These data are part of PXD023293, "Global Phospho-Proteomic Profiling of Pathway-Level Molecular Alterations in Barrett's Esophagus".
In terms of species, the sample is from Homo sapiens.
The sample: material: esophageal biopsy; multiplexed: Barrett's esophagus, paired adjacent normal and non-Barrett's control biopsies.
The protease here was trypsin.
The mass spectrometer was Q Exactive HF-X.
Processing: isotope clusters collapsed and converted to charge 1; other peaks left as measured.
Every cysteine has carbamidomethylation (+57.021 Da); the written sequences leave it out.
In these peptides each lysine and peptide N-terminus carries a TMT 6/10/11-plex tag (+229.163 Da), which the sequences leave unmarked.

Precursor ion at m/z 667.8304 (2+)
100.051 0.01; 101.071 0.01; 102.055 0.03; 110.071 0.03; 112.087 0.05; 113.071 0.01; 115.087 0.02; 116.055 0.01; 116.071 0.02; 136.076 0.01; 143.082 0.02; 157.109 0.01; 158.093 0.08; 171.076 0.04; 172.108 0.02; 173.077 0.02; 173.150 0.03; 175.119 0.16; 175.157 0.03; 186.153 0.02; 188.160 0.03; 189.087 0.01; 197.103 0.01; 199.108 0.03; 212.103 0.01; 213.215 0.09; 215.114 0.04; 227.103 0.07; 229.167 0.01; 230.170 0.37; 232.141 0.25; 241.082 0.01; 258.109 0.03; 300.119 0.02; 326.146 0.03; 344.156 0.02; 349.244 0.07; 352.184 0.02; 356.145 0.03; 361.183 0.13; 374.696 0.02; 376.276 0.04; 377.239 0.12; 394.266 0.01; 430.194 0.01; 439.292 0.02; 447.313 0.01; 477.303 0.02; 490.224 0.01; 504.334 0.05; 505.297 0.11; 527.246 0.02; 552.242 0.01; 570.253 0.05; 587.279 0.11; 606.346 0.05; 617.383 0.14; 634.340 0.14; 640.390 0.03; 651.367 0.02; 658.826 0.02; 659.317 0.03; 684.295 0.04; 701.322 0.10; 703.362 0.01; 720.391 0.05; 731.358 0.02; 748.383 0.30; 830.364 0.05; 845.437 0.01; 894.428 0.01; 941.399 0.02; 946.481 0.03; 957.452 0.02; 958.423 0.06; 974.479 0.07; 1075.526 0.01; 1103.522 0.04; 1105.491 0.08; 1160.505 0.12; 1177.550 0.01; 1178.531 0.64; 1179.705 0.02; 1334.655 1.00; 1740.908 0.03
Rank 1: FQENPEEGR
Match probability: 0.99
PTMs: only the fixed ones
Molecular formula: C54[13C]4H88N15[15N]O20
Calculated mass: 1333.6465 Da
Protein: Flavin-containing monooxygenase 5 (FMO5, P49326)
Protein positions: 44-52
Matched peaks: y(1) = 175.119, y(2) = 232.141, y(3) = 361.183, y(4) = 490.224, y(5) = 587.279, y(6) = 701.322, y(7) = 830.364, y(8) = 958.423, b(1) = 377.239, b(2) = 505.297, b(3) = 634.340, b(4) = 748.383, b(5) = 845.437, b(6) = 974.479, b(7) = 1103.522, y(1)-H2O = 157.109, y(1)-NH3 = 158.093, y(2)-NH3 = 215.114, y(3)-NH3 = 344.156, y(5)-NH3 = 570.253, y(6)-NH3 = 684.295, y(8)-NH3 = 941.399, b(4)-NH3 = 731.358, b(6)-NH3 = 957.452, a(1) = 349.244, a(2) = 477.303, a(3) = 606.346, a(4) = 720.391, a(6) = 946.481, a(7) = 1075.526, precursor-H2O^2 = 658.826, precursor-NH3^2 = 659.317, precursor = 1334.655, internal PEE = 356.145, immonium Q = 101.071, immonium E = 102.055, immonium R-NH3 = 112.087, whole tag = 230.170